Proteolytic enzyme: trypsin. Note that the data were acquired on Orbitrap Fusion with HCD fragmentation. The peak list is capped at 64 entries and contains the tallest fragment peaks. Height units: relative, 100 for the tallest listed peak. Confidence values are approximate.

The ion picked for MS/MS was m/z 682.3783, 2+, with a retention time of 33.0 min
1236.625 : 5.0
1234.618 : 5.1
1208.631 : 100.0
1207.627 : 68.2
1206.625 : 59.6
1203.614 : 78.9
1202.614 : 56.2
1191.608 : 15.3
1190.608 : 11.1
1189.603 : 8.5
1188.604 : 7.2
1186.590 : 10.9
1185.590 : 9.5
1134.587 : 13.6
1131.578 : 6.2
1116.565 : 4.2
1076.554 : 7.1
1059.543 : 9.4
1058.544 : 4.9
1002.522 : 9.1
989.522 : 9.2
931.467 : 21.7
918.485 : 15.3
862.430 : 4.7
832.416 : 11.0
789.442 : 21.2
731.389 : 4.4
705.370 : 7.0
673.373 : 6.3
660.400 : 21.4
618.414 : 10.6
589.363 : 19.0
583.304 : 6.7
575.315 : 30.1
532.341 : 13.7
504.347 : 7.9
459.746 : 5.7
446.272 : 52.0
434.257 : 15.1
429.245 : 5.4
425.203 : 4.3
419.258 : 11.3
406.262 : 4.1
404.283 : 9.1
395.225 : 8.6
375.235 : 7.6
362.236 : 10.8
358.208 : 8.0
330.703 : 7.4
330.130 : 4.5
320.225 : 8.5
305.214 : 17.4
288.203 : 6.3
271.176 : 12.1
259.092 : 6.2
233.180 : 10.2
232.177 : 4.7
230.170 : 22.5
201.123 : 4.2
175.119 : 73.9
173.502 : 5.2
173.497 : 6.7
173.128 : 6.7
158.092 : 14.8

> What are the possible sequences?
1) [TMTpro]-GGLGAEEASLR (prob. 0.99)

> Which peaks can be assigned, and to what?
175.119 -> y(1)+; 288.203 -> y(2)+; 375.235 -> y(3)+; 446.272 -> y(4)+; 575.315 -> y(5)+; 832.416 -> y(8)+; 1002.522 -> y(10)+; 362.236 -> b(1)+; 419.258 -> b(2)+; 532.341 -> b(3)+; 589.363 -> b(4)+; 660.400 -> b(5)+; 789.442 -> b(6)+; 918.485 -> b(7)+; 989.522 -> b(8)+; 1076.554 -> b(9)+; 158.092 -> y(1)-NH3+; 271.176 -> y(2)-NH3+; 358.208 -> y(3)-NH3+; 429.245 -> y(4)-NH3+; 1058.544 -> b(9)-H2O+; 504.347 -> a(3)+; 673.373 -> precursor-H2O++; 330.130 -> int. AEE; 305.214 -> tag ion

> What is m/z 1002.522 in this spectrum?
The peak at m/z 1002.522 is the ion y(10)+, which here means the last 10 residues (GLGAEEASLR), charge 1+.

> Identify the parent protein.
G protein-coupled receptor 162 (Gpr162, D4AAS1), residues 4 to 14.

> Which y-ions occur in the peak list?
y1, y2, y3, y4, y5, y8 and y10.